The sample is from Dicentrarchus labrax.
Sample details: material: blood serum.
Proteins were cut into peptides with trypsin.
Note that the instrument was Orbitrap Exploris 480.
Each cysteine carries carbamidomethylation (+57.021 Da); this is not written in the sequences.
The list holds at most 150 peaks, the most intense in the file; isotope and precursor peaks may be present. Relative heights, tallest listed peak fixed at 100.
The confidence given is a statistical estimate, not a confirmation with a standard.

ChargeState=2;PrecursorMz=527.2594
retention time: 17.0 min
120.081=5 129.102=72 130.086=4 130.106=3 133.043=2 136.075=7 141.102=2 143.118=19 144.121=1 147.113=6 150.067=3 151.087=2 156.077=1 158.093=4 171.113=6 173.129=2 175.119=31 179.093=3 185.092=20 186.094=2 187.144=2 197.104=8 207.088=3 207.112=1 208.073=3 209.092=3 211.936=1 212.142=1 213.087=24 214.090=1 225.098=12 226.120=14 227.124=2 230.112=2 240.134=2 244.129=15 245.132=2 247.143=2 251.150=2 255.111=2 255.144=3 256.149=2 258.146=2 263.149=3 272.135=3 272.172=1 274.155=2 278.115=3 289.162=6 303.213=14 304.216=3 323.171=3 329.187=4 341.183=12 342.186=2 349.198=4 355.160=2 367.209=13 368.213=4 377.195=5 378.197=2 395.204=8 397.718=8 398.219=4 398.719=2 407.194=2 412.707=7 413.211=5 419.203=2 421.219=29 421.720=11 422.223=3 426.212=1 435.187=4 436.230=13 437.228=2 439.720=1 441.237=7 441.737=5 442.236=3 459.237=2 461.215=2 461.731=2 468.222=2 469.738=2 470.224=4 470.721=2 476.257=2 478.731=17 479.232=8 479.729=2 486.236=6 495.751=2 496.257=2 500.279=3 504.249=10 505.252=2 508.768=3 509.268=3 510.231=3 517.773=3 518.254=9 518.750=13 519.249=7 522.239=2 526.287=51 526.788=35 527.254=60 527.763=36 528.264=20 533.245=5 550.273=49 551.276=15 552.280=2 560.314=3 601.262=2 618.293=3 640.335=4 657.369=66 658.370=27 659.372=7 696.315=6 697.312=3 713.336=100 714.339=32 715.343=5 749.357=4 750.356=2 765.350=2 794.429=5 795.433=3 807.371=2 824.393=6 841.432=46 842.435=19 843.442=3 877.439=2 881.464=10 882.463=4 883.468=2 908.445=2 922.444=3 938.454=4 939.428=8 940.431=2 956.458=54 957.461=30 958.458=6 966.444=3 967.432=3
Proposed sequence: PDKYNFNR - 0.99
Mods: none; Elemental formula: C47H68N14O14; Matched intensity: 50%; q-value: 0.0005; Stretches of unproven order: none
Fragment matches:
  120.081 imm F
  136.075 imm Y
  158.093 y1-NH3
  175.119 y1
  185.092 a2
  186.094 a2+i
  213.087 b2
  214.090 b2+i
  244.129 int(DK)
  245.132 int(DK)+i
  272.135 y2-NH3
  278.115 int(YN)
  289.162 y2
  323.171 b3-H2O
  341.183 b3
  342.186 b3+i
  407.194 int(DKY)
  412.707 y6-NH3²⁺
  413.211 y6-NH3²⁺+i
  419.203 y3-NH3
  421.219 y6²⁺
  421.720 y6²⁺+i
  422.223 y6²⁺+2i
  436.230 y3
  470.224 y7-NH3²⁺
  470.721 y7-NH3²⁺+i
  478.731 y7²⁺
  479.232 y7²⁺+i
  486.236 b4-H2O
  504.249 b4
  505.252 b4+i
  518.254 precursor-H2O²⁺
  518.750 precursor-NH3²⁺
  519.249 precursor-NH3²⁺+i
  533.245 y4-NH3
  550.273 y4
  551.276 y4+i
  552.280 y4+2i
  601.262 b5-NH3
  618.293 b5
  696.315 y5-NH3
  697.312 y5-NH3+i
  713.336 y5
  714.339 y5+i
  715.343 y5+2i
  765.350 b6
  841.432 y6
  842.435 y6+i
  843.442 y6+2i
  938.454 y7-H2O
  939.428 y7-NH3
  940.431 y7-NH3+i
  956.458 y7
  957.461 y7+i
  958.458 y7+2i